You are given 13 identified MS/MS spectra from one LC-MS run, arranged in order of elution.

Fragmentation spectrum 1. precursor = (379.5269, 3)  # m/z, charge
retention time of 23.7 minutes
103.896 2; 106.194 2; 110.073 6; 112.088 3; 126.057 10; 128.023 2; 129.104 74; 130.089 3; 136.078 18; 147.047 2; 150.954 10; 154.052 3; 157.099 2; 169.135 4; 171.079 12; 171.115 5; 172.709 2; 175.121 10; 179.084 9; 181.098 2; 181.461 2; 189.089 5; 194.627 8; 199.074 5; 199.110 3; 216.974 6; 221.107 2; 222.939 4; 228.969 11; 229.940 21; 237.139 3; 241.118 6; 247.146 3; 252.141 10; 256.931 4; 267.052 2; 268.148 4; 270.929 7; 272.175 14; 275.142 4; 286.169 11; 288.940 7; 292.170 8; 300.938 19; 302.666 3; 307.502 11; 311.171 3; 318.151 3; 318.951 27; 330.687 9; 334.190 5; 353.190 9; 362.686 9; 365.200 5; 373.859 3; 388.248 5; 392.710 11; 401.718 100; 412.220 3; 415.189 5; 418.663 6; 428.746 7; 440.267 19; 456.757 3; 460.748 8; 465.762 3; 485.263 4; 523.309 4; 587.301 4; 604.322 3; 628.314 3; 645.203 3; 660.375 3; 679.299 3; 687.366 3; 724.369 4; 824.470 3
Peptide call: ESPVHM(ox)PAPR
Chance of being right: 0.90
Also possible: -
Annotation: 110.073 = immonium H, 112.088 = immonium R-NH3, 175.121 = y1, 189.089 = a2, 199.074 = b2-H2O, 272.175 = y2, 307.502 = y8+++, 330.687 = y6-CH4SO++, 362.686 = y6++, 412.220 = y7++, 428.746 = y8-CH4SO++, 440.267 = y4, 460.748 = y8++, 523.309 = y5-CH4SO, 587.301 = y5, 679.299 = b6-H2O, 724.369 = y6

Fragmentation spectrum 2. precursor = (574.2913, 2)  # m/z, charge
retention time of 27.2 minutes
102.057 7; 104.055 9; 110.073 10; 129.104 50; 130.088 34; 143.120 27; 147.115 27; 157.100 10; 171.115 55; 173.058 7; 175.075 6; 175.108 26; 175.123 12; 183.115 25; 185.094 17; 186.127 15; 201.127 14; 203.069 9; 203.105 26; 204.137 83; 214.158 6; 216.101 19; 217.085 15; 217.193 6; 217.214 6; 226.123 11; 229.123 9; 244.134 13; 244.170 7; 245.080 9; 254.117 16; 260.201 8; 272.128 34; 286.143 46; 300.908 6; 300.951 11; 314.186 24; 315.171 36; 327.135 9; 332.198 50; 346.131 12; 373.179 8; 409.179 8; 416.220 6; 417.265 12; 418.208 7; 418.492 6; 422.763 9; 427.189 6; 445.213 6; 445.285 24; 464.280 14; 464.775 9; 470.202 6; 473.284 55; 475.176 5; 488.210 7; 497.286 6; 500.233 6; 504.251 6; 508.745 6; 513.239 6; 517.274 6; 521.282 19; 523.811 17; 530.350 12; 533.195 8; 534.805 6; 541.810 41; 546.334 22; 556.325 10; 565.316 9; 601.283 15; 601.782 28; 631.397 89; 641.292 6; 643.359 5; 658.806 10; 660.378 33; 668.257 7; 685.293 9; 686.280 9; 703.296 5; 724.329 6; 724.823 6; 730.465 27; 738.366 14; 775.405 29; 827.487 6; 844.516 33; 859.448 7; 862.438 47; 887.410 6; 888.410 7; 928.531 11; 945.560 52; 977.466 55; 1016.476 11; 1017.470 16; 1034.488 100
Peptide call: LGDSDNTIQGK
Chance of being right: 0.99
Also possible: -
Annotation: 129.104 = y1-H2O, 130.088 = y1-NH3, 143.120 = a2, 147.115 = y1, 171.115 = b2, 186.127 = y2-H2O, 204.137 = y2, 286.143 = b3, 314.186 = y3-H2O, 315.171 = y3-NH3, 332.198 = y3, 373.179 = b4, 445.285 = y4, 488.210 = b5, 508.745 = y10-H2O++, 546.334 = y5, 660.378 = y6, 685.293 = b7-H2O, 703.296 = b7, 775.405 = y7, 862.438 = y8, 977.466 = y9, 1016.476 = y10-H2O, 1017.470 = y10-NH3, 1034.488 = y10

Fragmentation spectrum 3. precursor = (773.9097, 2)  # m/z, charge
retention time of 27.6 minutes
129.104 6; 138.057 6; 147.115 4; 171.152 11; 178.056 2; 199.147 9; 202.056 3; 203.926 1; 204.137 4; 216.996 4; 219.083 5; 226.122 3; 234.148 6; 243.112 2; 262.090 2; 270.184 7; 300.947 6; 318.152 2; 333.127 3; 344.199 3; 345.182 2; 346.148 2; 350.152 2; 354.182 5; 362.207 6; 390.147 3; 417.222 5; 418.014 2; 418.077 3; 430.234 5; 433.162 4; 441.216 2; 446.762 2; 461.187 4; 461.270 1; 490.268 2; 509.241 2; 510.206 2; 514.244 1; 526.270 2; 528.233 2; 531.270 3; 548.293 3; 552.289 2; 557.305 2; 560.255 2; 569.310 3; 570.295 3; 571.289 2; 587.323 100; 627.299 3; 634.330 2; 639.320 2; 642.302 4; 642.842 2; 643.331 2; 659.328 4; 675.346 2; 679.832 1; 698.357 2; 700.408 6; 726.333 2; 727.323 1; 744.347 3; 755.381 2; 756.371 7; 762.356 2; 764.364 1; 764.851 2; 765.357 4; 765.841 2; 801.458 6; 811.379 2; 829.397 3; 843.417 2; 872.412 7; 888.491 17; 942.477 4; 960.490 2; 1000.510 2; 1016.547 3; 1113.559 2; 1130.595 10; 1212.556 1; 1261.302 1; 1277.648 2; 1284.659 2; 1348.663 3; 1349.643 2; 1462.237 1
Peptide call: VVAM(ox)NQSTIPQQSK
Chance of being right: 0.99
Also possible: -
Annotation: 129.104 = y1-H2O, 147.115 = y1, 171.152 = a2, 199.147 = b2, 219.083 = AM(ox) internal, 226.122 = PQ internal, 234.148 = y2, 243.112 = NQ internal, 262.090 = M(ox)N internal, 270.184 = b3, 318.152 = VAM(ox) internal, 333.127 = AM(ox)N internal, 344.199 = y3-H2O, 345.182 = y3-NH3, 354.182 = PQQ internal, 362.207 = y3, 390.147 = M(ox)NQ internal, 417.222 = b4, 430.234 = QSTI internal, 441.216 = PQQS internal, 461.187 = AM(ox)NQ internal, 490.268 = y4, 514.244 = b5-NH3, 531.270 = b5, 569.310 = y5-H2O, 570.295 = y5-NH3, 587.323 = y5, 639.320 = y11++, 642.302 = b6-NH3, 659.328 = b6, 700.408 = y6, 801.458 = y7, 829.397 = b8-H2O, 888.491 = y8, 942.477 = b9-H2O, 960.490 = b9, 1016.547 = y9, 1113.559 = y10-NH3, 1130.595 = y10, 1348.663 = y12

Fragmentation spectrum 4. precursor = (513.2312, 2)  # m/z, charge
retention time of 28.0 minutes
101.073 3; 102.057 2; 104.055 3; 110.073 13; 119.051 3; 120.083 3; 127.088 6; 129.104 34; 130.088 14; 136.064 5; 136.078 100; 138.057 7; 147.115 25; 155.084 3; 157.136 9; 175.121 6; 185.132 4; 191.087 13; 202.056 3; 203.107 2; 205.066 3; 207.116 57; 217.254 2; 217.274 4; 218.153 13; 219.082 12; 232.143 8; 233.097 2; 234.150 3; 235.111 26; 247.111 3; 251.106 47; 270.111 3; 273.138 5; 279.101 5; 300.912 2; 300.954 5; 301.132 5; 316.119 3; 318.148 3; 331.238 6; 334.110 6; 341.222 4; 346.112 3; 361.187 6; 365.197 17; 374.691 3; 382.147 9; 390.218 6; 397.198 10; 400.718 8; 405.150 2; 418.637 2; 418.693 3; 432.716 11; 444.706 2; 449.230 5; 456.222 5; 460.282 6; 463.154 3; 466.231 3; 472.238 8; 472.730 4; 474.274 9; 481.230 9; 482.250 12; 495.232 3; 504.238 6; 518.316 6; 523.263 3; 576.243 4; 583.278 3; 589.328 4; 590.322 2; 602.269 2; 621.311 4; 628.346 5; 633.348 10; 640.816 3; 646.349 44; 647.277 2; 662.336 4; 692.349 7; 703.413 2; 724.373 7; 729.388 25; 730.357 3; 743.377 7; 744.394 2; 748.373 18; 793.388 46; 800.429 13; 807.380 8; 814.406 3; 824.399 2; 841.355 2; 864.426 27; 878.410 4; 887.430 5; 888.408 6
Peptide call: M(ox)ADAM(ox)IEGR
Chance of being right: 0.90
Also possible: -
Annotation: 102.057 = immonium E, 104.055 = immonium M, 155.084 = b2-CH4SO, 175.121 = y1, 191.087 = a2, 219.082 = b2, 232.143 = y2, 270.111 = b3-CH4SO, 334.110 = b3, 361.187 = y3, 405.150 = b4, 474.274 = y4, 481.230 = precursor-CH4SO++, 621.311 = y5, 628.346 = y6-CH4SO, 692.349 = y6, 743.377 = y7-CH4SO, 807.380 = y7, 878.410 = y8

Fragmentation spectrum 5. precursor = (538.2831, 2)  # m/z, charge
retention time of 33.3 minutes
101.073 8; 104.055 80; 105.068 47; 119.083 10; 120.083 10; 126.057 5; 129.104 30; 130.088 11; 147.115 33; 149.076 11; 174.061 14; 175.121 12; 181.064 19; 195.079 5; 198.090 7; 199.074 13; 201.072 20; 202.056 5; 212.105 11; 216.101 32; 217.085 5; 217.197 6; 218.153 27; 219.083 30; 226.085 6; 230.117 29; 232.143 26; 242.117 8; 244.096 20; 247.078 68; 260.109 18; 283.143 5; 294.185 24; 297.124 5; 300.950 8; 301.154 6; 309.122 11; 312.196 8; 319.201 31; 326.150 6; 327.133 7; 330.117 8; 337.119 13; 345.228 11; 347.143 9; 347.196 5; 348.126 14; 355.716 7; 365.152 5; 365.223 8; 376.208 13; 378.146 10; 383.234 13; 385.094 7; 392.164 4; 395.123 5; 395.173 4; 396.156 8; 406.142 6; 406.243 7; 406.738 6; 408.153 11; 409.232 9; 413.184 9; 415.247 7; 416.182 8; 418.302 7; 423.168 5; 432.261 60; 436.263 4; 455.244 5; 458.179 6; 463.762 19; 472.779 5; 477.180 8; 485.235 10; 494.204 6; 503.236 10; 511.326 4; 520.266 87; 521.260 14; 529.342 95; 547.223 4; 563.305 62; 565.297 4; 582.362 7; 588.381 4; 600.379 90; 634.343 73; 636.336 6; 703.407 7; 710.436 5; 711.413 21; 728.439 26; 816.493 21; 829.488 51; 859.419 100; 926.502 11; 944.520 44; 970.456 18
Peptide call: MDTQAPLTAK
Chance of being right: 0.99
Also possible: -
Annotation: 101.073 = immonium Q, 104.055 = immonium M, 129.104 = y1-H2O, 130.088 = y1-NH3, 147.115 = y1, 218.153 = y2, 219.083 = a2, 247.078 = b2, 283.143 = TQA-H2O internal, 294.185 = PLT-H2O internal, 301.154 = TQA internal, 312.196 = PLT internal, 319.201 = y3, 330.117 = b3-H2O, 348.126 = b3, 355.716 = y7-H2O++, 383.234 = APLT internal, 406.243 = y8-H2O++, 406.738 = y8-NH3++, 415.247 = y8++, 416.182 = DTQA internal, 458.179 = b4-H2O, 511.326 = y5-H2O, 529.342 = y5, 547.223 = b5, 582.362 = y6-H2O, 600.379 = y6, 711.413 = y7-NH3, 728.439 = y7, 829.488 = y8, 926.502 = y9-H2O, 944.520 = y9

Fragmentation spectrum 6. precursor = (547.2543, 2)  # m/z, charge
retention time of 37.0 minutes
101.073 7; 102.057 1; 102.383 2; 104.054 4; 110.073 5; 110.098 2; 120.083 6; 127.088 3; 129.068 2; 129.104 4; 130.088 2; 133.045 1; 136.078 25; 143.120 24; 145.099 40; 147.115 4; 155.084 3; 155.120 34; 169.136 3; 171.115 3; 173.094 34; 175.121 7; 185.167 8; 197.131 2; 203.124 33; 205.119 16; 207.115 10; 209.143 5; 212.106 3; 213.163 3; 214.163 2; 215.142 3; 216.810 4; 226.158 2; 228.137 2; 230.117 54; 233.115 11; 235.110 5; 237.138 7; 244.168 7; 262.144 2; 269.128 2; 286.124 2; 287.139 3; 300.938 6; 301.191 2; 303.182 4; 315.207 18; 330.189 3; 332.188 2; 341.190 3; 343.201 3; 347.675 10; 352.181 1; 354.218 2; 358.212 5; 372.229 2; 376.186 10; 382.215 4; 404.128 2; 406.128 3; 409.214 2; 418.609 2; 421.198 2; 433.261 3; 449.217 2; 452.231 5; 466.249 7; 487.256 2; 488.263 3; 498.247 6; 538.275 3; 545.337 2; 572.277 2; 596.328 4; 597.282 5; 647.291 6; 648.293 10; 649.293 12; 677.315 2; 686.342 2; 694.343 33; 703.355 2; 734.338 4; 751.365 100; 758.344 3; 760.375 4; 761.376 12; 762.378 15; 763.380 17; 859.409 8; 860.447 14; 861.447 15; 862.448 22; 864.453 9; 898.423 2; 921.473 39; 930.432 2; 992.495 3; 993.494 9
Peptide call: YATGEYFDK
Chance of being right: 0.90
Also possible: -
Annotation: 102.057 = immonium E, 120.083 = immonium F, 129.104 = y1-H2O, 130.088 = y1-NH3, 136.078 = immonium Y, 147.115 = y1, 207.115 = a2, 235.110 = b2, 262.144 = y2, 409.214 = y3, 421.198 = y7-H2O++, 572.277 = y4, 758.344 = y6, 859.409 = y7, 930.432 = y8
Probable co-eluting peptide: TAGIGPMYQR (2+, m/z 547.28): 173.094 = b2, 175.121 = y1, 230.117 = b3, 303.182 = y2, 343.201 = b4, 466.249 = y3, 694.343 = y5, 751.365 = y6, 864.453 = y7, 921.473 = y8

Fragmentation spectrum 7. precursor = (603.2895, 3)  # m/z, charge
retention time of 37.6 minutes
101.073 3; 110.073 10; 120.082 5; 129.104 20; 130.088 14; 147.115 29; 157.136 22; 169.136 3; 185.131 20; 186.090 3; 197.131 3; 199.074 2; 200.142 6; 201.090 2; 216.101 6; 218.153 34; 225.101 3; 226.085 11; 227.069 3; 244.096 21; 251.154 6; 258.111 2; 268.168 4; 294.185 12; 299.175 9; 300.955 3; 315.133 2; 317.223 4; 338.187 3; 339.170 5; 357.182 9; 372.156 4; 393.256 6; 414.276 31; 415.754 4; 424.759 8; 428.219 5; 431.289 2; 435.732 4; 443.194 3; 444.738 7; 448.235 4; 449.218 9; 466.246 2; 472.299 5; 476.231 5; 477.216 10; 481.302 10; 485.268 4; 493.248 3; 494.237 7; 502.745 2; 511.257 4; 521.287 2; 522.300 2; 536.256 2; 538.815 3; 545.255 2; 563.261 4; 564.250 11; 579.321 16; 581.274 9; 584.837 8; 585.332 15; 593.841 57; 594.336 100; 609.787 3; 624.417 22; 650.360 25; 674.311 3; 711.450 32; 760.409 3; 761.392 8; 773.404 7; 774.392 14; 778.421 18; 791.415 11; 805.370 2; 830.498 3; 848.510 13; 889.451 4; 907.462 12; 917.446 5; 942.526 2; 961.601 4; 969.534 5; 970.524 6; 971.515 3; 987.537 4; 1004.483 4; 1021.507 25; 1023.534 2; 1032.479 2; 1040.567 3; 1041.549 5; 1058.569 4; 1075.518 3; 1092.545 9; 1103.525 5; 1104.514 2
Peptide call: EAFLEGQDIHSSTAM(ox)R
Chance of being right: 0.90
Also possible: -
Annotation: 101.073 = immonium Q, 110.073 = immonium H, 120.082 = immonium F, 201.090 = b2, 476.231 = y4-H2O, 477.216 = y4-NH3, 494.237 = y4, 563.261 = y5-H2O, 564.250 = y5-NH3, 581.274 = y5, 609.787 = y11++, 674.311 = y12++, 805.370 = y7
Probable co-eluting peptide: LANEQAGEVFK (2+, m/z 603.32): 147.115 = y1, 185.131 = b2, 294.185 = y2, 299.175 = b3, 393.256 = y3, 428.219 = b4, 522.300 = y4, 579.321 = y5, 650.360 = y6, 778.421 = y7, 907.462 = y8, 1021.507 = y9, 1092.545 = y10

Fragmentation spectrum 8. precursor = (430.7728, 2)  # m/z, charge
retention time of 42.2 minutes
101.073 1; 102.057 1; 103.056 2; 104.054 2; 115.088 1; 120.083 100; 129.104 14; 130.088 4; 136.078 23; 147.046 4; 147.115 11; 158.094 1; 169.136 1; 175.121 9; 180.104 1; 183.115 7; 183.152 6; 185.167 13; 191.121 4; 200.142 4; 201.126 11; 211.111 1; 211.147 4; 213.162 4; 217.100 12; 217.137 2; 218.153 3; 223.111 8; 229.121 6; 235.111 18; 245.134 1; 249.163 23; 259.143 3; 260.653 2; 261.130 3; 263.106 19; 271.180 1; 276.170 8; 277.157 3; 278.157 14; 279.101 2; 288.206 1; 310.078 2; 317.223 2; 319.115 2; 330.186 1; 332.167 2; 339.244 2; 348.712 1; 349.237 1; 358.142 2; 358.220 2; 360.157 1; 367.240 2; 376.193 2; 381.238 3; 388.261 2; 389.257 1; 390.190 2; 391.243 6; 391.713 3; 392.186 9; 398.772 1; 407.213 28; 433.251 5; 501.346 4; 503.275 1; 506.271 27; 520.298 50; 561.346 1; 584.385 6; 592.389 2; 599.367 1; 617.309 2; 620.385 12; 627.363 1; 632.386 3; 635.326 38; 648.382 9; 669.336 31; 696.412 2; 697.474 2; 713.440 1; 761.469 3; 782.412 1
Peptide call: VLM(ox)LAVAK
Chance of being right: 0.90
Also possible: -
Annotation: 104.054 = immonium M, 129.104 = y1-H2O, 130.088 = y1-NH3, 147.115 = y1, 185.167 = a2, 200.142 = y2-H2O, 201.126 = y2-NH3, 213.162 = b2, 218.153 = y2, 317.223 = y3, 349.237 = y7-CH4SO++, 381.238 = y7++, 388.261 = y4, 398.772 = precursor-CH4SO++, 501.346 = y5, 584.385 = y6-CH4SO, 648.382 = y6, 697.474 = y7-CH4SO, 761.469 = y7

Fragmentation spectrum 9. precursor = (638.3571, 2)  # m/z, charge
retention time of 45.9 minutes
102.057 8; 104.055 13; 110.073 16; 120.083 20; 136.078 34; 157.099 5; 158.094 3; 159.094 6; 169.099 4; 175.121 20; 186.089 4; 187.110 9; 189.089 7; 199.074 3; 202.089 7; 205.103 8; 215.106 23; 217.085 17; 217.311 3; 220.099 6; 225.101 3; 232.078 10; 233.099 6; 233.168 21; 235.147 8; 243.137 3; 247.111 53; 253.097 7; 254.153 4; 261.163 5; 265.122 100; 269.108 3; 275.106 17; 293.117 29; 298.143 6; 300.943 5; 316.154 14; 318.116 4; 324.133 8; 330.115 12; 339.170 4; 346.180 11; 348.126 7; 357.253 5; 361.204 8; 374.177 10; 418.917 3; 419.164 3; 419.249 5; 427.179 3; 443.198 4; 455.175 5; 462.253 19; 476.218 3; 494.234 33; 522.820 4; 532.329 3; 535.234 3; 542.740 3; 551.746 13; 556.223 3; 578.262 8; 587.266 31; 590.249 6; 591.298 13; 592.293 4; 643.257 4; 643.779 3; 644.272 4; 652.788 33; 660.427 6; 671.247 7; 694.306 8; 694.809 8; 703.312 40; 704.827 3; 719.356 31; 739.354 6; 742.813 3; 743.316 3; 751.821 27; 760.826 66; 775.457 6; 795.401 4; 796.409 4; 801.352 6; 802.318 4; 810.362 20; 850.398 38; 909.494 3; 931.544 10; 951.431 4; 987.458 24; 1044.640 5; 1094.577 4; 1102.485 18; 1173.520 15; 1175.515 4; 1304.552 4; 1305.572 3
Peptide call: AC(cam)LGVDKLPFR
Chance of being right: 0.90
Also possible: -
Annotation: 120.083 = immonium F, 158.094 = y1-NH3, 175.121 = y1, 232.078 = b2, 419.249 = y3, 522.820 = y9++, 532.329 = y4, 660.427 = y5, 775.457 = y6, 931.544 = y8, 1044.640 = y9

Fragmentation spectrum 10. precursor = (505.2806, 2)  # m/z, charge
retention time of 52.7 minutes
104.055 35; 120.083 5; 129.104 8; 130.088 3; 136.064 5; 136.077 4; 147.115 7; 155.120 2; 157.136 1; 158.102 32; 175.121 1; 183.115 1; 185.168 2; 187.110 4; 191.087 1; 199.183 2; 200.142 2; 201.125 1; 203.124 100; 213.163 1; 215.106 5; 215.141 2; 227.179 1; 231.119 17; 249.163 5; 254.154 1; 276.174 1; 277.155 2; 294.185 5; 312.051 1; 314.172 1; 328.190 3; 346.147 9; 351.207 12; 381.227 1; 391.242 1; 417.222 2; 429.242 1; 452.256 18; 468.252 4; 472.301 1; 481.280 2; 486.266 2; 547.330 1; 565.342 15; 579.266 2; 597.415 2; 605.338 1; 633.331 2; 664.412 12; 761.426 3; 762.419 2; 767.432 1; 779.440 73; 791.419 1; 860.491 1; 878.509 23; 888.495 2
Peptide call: MVDVLTGFK
Chance of being right: 0.99
Also possible: -
Annotation: 104.055 = immonium M, 120.083 = immonium F, 129.104 = y1-H2O, 130.088 = y1-NH3, 147.115 = y1, 185.168 = VL-CO internal, 187.110 = VD-CO internal, 203.124 = a2, 213.163 = VL internal, 215.106 = VD internal, 215.141 = LT internal, 231.119 = b2, 276.174 = y2-H2O, 277.155 = y2-NH3, 294.185 = y2, 328.190 = DVL internal, 346.147 = b3, 351.207 = y3, 429.242 = DVLT internal, 452.256 = y4, 547.330 = y5-H2O, 565.342 = y5, 664.412 = y6, 761.426 = y7-H2O, 762.419 = y7-NH3, 779.440 = y7, 860.491 = y8-H2O, 878.509 = y8

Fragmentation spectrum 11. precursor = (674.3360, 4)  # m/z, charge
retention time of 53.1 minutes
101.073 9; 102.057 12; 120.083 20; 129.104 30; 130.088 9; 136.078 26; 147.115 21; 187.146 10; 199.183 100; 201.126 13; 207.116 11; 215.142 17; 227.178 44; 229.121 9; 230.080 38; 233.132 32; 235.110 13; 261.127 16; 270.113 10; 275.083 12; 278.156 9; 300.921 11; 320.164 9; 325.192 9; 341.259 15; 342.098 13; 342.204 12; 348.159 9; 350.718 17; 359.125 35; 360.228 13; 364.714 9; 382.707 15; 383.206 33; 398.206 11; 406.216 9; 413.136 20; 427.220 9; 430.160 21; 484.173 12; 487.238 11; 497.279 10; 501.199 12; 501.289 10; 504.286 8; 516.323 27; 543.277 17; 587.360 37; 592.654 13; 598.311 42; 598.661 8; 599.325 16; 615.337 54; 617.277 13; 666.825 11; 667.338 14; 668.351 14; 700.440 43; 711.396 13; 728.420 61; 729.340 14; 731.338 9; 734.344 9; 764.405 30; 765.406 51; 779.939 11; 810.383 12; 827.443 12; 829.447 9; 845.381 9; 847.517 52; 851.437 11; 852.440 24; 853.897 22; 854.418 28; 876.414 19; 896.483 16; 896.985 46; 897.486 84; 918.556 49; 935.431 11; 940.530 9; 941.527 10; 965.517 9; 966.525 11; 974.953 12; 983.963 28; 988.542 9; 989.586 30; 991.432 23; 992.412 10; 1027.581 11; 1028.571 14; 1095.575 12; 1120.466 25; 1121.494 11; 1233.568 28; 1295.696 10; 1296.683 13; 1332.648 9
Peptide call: KIVC(cam)NLPYSGTEVLEDFGEHQMK
Chance of being right: 0.99
Also possible: -
Annotation: 101.073 = immonium Q, 102.057 = immonium E, 120.083 = immonium F, 129.104 = y1-H2O, 130.088 = y1-NH3, 136.078 = immonium Y, 147.115 = y1, 261.127 = y2-NH3, 278.156 = y2, 325.192 = NLP internal, 341.259 = b3, 342.204 = EVL internal, 348.159 = PYS internal, 364.714 = b6++, 406.216 = y3, 487.238 = IVC(cam)N internal, 501.289 = b4, 543.277 = y4, 598.311 = b5-NH3, 615.337 = b5, 666.825 = y11++, 711.396 = b6-NH3, 728.420 = b6, 729.340 = y6, 731.338 = y12++, 810.383 = y14++, 845.381 = y15-NH3++, 852.440 = b15++, 853.897 = y15++, 876.414 = y7, 935.431 = y16++, 974.953 = y17-H2O++, 983.963 = y17++, 988.542 = b8, 991.432 = y8, 1233.568 = y10, 1332.648 = y11
Probable co-eluting peptide: DNEAAFLAGVAAAK (2+, m/z 674.36): 230.080 = b2, 359.125 = b3, 360.228 = y4, 430.160 = b4, 501.199 = b5, 516.323 = y6, 587.360 = y7, 700.440 = y8, 847.517 = y9, 918.556 = y10, 989.586 = y11

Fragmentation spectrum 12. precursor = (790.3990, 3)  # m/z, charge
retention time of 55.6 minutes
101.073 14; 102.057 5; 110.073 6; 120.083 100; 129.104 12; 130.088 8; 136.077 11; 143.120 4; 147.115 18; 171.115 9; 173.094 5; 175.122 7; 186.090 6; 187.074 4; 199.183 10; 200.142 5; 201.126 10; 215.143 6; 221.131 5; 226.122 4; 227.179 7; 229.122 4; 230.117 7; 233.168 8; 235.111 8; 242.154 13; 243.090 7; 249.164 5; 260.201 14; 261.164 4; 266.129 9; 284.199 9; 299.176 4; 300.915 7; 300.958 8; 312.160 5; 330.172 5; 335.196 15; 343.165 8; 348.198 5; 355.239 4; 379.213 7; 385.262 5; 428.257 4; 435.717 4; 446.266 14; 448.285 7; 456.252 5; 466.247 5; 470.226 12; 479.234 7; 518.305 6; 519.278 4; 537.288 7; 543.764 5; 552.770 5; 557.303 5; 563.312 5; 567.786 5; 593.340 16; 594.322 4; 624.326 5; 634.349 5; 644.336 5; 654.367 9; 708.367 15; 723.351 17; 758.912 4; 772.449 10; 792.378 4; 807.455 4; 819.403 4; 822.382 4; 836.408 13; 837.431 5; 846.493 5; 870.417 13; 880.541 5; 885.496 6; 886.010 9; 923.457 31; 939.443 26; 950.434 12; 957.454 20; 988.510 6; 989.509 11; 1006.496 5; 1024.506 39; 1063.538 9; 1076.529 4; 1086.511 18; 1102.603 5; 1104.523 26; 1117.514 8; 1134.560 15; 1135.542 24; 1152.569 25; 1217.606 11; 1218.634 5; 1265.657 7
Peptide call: GAHLSAGEFSFIQTSQDFGELK
Chance of being right: 0.99
Also possible: -
Annotation: 101.073 = a2, 102.057 = immonium E, 110.073 = immonium H, 120.083 = immonium F, 129.104 = y1-H2O, 130.088 = y1-NH3, 147.115 = y1, 187.074 = GE internal, 201.126 = LS internal, 230.117 = QT internal, 233.168 = FI-CO internal, 235.111 = FS internal, 242.154 = IQ internal, 260.201 = y2, 261.164 = FI internal, 266.129 = b3, 348.198 = SFI internal, 379.213 = b4, 428.257 = y4-H2O, 435.717 = b9++, 446.266 = y4, 466.247 = b5, 470.226 = b10-H2O++, 479.234 = b10++, 519.278 = b6-H2O, 537.288 = b6, 543.764 = b11-H2O++, 552.770 = b11++, 567.786 = y10-H2O++, 593.340 = y5, 624.326 = y11-H2O++, 708.367 = y6, 723.351 = b8, 819.403 = y7-NH3, 870.417 = b9, 923.457 = y8, 939.443 = b10-H2O, 957.454 = b10, 1006.496 = y9-H2O, 1024.506 = y9, 1076.529 = a11, 1086.511 = b11-H2O, 1104.523 = b11, 1134.560 = y10-H2O, 1135.542 = y10-NH3, 1152.569 = y10, 1217.606 = b12, 1265.657 = y11
Probable co-eluting peptide: GQIAETVLLPGDPLR (2+, m/z 789.96): 175.122 = y1, 186.090 = b2, 299.176 = b3, 385.262 = y3, 654.367 = y6, 880.541 = y8

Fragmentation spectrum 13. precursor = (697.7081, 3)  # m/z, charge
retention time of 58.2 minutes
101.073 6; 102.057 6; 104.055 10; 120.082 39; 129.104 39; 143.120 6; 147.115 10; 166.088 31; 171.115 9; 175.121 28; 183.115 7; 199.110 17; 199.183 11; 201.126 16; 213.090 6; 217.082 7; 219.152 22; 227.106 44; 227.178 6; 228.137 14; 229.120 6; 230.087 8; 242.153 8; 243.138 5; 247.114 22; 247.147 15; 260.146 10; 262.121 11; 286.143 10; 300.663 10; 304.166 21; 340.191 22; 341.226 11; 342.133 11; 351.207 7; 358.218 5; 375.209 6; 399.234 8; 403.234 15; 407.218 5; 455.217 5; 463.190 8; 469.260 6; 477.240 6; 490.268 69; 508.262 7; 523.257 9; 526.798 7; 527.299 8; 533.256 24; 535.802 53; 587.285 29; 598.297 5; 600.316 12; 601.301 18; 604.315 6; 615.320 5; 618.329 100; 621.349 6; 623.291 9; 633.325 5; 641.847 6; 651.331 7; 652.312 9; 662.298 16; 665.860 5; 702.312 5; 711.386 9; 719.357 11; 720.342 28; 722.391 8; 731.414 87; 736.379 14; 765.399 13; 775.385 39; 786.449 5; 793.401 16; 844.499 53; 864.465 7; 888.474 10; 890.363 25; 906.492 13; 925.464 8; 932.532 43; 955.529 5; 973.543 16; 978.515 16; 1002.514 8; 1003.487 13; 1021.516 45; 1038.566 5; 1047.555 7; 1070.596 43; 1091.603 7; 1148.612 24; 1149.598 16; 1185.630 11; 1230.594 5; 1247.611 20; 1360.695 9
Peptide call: MKFSELGLDPELLQSVER
Chance of being right: 0.98
Also possible: -
Annotation: 101.073 = immonium Q, 102.057 = immonium E, 104.055 = immonium M, 120.082 = immonium F, 143.120 = LG-CO internal, 171.115 = LG internal, 175.121 = y1, 199.110 = PE-CO internal, 199.183 = LL-CO internal, 201.126 = LD-CO internal, 213.090 = DP internal, 217.082 = SE internal, 227.106 = PE internal, 227.178 = LL internal, 229.120 = LD internal, 242.153 = LQ internal, 243.138 = EL internal, 260.146 = b2, 286.143 = GLD internal, 300.663 = y5-H2O++, 304.166 = y2, 340.191 = PEL internal, 342.133 = DPE internal, 403.234 = y3, 407.218 = b3, 455.217 = LDPE internal, 477.240 = FSEL internal, 490.268 = y4, 526.798 = y9-H2O++, 527.299 = y9-H2O++ 13C, 535.802 = y9++, 600.316 = y5-H2O, 601.301 = y5-NH3, 618.329 = y5, 623.291 = b5, 719.357 = b6-NH3, 731.414 = y6, 736.379 = b6, 775.385 = b7-H2O, 793.401 = b7, 844.499 = y7, 888.474 = b8-H2O, 906.492 = b8, 955.529 = y8-H2O, 973.543 = y8, 1021.516 = b9, 1070.596 = y9, 1185.630 = y10, 1230.594 = b11-NH3, 1247.611 = b11, 1360.695 = b12
Probable co-eluting peptide: VM(ox)TDPIADFLTR (2+, m/z 697.86): 247.114 = b2, 463.190 = b4, 722.391 = y6, 932.532 = y8, 1047.555 = y9, 1148.612 = y10

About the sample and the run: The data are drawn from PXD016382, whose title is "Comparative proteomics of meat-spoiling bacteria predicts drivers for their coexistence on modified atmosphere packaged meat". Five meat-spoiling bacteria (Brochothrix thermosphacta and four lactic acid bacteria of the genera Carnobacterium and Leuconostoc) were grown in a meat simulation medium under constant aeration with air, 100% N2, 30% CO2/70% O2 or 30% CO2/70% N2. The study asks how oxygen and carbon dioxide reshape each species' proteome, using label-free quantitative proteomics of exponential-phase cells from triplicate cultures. Recorded for this sample: material: bacterial cells; medium: meat simulation medium; time: exponential growth phase. Protein digestion was performed with trypsin. Mass spectrometer: Q Exactive HF-X. Fragmentation method: HCD.